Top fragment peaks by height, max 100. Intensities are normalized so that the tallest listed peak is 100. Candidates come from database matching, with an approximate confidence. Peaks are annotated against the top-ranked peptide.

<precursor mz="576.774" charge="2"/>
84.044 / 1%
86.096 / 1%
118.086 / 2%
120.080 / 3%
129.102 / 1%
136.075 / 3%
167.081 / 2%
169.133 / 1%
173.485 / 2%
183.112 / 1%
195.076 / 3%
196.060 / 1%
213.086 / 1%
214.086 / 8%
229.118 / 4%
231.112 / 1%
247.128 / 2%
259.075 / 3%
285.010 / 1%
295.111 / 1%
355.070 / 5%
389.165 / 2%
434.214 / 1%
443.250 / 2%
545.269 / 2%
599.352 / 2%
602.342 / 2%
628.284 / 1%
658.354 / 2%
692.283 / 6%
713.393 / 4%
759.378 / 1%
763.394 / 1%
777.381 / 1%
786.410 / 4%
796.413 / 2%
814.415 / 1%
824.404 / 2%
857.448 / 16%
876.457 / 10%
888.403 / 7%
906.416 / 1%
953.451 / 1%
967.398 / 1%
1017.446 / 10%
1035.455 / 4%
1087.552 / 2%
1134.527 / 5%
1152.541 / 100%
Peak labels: 118.086 (y1 +V), 247.128 (y2 +E), 443.250 (y4 +PV), 599.352 (y5 +R), 713.393 (y6 +N), 876.457 (y7 +Y), 906.416 (b7), 1035.455 (b8 +E), 229.118 (y2-18), 213.086 (b2-64), 259.075 (b2-18), 692.283 (b5-18), 888.403 (b7-18), 1017.446 (b8-18), 1152.541 (prec), 434.214 (internal-YNR), 84.044 (imm. E-18), 136.075 (imm. Y)
Rank 1: EM[Oxidation]YNRPVEV (0.99)
Modified residues: oxidation on M2; Chemical formula: C49H77N13O17S; Calculated mass: 1151.5281 Da; Bond coverage: 6 of 8; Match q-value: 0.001; Protein match: OTU domain-containing protein 5 (OTUD5, Q96G74); Species: Homo sapiens; Order not fixed by the main ion series: E1-M2, P6-V7
Probably mixed in: FM[Oxidation]AQIRPGES (2+, m/z 576.28): 295.111 (b2), 389.165 (y4), 545.269 (y5), 658.354 (y6), 763.394 (b6), 786.410 (y7), 857.448 (y8)

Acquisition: The sample was sourced from Homo sapiens. The sample: run type: fraction series; strain: SK-N-MC expressing HLA-A*02:01; material: cells; health: Ewing sarcoma; treatment: untreated; extract: HLA class I peptides (bb7.2 immunoprecipitation); fraction: 5. The peptides were measured without protease digestion. Instrument for these spectra: Orbitrap Fusion.